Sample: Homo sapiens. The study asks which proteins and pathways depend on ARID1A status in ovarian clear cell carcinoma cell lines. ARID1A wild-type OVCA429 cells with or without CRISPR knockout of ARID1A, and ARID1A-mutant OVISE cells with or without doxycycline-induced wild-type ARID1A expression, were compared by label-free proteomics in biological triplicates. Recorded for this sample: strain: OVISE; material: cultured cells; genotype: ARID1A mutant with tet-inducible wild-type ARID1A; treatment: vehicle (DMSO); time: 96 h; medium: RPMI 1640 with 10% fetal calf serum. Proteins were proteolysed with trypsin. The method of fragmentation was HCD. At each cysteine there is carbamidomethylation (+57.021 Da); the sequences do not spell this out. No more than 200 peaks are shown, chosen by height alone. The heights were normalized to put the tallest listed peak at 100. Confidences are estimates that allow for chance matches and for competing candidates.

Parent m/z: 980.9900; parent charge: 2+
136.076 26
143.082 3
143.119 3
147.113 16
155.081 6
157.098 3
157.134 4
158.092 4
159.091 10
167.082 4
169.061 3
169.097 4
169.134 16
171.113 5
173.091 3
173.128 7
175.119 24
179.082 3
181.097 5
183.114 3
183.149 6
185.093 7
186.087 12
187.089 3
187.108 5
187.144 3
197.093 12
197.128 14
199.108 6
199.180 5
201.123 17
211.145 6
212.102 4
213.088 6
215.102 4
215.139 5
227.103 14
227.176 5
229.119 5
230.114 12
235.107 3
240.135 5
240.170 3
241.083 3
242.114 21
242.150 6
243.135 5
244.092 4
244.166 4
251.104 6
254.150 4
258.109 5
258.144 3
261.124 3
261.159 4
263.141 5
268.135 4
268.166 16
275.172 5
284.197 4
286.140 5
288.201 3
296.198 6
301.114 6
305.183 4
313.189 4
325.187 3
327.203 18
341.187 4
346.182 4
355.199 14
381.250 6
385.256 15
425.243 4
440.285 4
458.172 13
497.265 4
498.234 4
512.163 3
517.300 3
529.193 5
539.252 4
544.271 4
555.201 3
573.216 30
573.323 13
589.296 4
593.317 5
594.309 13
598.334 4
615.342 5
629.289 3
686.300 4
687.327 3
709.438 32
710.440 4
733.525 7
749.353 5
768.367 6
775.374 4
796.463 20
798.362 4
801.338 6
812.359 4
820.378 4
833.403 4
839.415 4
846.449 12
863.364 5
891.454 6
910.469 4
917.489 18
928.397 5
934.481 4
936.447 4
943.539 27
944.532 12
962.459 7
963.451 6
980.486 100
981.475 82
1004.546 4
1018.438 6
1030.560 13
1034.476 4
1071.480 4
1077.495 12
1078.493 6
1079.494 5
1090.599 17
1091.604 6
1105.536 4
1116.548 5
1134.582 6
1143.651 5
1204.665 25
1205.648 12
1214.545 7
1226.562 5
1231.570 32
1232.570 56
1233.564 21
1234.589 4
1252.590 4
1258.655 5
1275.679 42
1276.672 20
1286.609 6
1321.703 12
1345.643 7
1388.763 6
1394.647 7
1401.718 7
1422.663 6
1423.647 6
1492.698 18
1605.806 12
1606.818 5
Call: (ac)-ATENDIANFFSPLNPIR (confidence 0.99)
Modified residues: acetylation on the N-terminus; Precursor error: -1.8 ppm; Explained intensity: 23%; Cleavages seen: 11 of 16; Organism: Homo sapiens
Explained peaks: y11 (1275.679), y6 (709.438), b5 (573.216), y8 (943.539), y10 (1204.665), y1 (175.119), y11 13C (1276.672), y7 (796.463), y9 (1090.599), y3 (385.256), y10-NH3²⁺ (594.309), b2-H2O (197.093), b9 (1018.438), y9 13C (1091.604), y12 (1388.763), y11-NH3 (1258.655), a2 (187.108), b6 (686.300), b2 (215.102), y6 13C (710.440), y1-NH3 (158.092), b5-H2O (555.201), internal PLN (325.187), y2 (288.201)